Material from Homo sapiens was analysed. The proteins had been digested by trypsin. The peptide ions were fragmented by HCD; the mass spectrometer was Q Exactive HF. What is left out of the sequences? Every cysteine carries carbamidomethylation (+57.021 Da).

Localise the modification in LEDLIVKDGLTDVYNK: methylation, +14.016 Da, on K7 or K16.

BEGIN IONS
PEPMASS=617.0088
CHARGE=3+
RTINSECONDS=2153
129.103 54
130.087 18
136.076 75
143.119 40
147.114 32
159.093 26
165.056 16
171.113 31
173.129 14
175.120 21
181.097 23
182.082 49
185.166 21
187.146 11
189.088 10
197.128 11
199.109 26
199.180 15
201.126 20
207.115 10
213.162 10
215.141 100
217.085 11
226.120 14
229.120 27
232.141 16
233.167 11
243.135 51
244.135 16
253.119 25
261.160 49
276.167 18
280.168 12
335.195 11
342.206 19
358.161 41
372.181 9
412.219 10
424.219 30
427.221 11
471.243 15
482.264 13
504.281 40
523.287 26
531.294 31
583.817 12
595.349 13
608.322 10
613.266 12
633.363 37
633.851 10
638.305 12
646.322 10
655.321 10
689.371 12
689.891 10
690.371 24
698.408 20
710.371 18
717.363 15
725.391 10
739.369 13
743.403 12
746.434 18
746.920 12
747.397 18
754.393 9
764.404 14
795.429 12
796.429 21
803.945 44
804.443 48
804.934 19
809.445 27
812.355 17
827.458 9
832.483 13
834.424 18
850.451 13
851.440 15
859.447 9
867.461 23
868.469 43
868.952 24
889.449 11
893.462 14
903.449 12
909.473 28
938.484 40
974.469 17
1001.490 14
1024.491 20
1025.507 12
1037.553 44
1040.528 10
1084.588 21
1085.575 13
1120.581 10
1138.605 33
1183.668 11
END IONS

The modification is located at K7, i.e. LEDLIVK[+14.0157]DGLTDVYNK. Supporting ion data: y1 at 147.114, y2 at 261.160 and y3 at 424.219. Fit: K7, not K16.

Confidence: highly likely
Annotated peaks: 129.103 (y1-H2O) | 130.087 (y1-NH3) | 136.076 (imm. Y) | 147.114 (y1) | 215.141 (a2) | 243.135 (b2) | 244.135 (y2-NH3) | 261.160 (y2) | 342.206 (internal-DLI) | 358.161 (b3) | 424.219 (y3) | 471.243 (b4) | 523.287 (y4) | 583.817 (y10++) | 638.305 (y5) | 689.891 (y12++) | 739.369 (y6) | 746.434 (y13++) | 795.429 (y14-NH3++) | 803.945 (y14++) | 804.443 (y14++ M+1) | 834.424 (y7-H2O) | 859.447 (y15-H2O++) | 868.469 (y15++) | 909.473 (y8) | 1024.491 (y9)